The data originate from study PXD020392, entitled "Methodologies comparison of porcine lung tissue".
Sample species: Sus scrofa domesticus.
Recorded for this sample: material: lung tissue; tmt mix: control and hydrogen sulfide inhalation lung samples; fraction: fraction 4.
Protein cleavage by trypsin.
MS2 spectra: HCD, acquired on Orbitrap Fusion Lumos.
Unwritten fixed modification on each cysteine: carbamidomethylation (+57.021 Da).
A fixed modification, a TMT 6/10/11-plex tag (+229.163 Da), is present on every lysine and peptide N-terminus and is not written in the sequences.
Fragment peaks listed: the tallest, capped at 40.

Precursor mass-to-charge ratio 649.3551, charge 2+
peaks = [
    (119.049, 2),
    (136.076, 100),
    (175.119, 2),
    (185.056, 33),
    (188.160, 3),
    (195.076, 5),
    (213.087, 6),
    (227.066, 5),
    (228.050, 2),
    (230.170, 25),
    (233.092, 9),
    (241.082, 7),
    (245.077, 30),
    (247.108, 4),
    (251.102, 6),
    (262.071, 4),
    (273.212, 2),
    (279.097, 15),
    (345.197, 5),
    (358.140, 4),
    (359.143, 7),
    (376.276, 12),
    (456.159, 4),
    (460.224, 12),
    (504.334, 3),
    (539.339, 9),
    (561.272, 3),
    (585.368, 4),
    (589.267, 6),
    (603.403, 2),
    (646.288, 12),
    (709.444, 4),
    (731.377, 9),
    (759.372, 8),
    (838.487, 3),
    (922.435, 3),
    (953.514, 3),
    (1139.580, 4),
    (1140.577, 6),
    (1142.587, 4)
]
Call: DDEGIYK
Certainty: 99%
Molecular formula: C52[13C]8H94N10[15N]2O19; Theoretical neutral mass: 1296.6967 Da; Mass error: -0.8 ppm; Bond coverage: 6 of 6; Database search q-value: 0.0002; Observed mass: 1296.696 Da; Order taken from the database: none
Fragment ions:
imm(Y)	136.076
int DE	245.077
whole tag	230.170
b4	646.288
y1	376.276
b2	460.224
a5	731.377
y2	539.339
b5	759.372
b3	589.267
b1	345.197
int DE-18	227.066
y4	709.444
y5	838.487
a3	561.272
y6	953.514
b6	922.435